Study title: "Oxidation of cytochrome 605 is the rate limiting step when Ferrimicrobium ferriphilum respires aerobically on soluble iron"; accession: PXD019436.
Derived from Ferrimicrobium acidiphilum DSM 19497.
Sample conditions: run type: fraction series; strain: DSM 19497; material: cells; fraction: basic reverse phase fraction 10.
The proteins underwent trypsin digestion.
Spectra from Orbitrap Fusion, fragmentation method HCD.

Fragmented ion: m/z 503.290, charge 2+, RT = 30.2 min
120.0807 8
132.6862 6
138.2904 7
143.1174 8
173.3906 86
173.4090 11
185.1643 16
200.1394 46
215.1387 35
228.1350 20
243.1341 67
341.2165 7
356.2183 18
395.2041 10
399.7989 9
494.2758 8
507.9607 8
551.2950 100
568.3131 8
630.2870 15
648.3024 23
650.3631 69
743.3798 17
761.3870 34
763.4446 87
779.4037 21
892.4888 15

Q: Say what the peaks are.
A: y3 = 395.2041, y4 = 494.2758, y5 = 551.2950, y6 = 650.3631, y7 = 763.4446, y8 = 892.4888, b2 = 243.1341, b3 = 356.2183, a2 = 215.1387

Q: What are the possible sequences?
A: LEIVGVGYR (confident)